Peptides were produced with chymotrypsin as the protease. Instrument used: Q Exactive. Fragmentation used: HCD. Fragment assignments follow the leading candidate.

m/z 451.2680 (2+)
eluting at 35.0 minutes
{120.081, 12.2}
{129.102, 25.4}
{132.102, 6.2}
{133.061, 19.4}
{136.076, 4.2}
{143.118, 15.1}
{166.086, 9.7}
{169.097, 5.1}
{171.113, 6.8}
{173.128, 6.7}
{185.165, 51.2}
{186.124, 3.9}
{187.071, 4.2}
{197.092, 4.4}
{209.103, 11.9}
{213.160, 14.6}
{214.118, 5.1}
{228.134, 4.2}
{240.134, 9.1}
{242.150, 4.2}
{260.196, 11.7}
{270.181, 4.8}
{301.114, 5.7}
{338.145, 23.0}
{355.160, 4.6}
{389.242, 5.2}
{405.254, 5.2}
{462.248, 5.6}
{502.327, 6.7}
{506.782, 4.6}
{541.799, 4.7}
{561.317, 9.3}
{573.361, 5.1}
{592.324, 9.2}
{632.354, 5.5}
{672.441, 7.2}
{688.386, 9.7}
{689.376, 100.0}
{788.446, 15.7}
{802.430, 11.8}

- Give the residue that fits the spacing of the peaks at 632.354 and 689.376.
  The gap is 57.022, which matches glycine (G), residue mass 57.021.

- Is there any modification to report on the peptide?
  No, none to report.

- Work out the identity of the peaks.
  462.25 y4+; 561.32 y5+; 632.35 y6+; 689.38 y7+; 788.45 y8+; 213.16 b2+; 270.18 b3+; 185.17 a2+; 143.12 internal AV-CO; 171.11 internal AV; 228.13 internal VGA

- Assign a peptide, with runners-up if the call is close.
  - IVGAVVRGM (99%)

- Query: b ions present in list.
  b2 and b3.

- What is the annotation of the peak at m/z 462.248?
  Peak m/z 462.248 -> y4+: the last 4 residues (VRGM), charge 1+.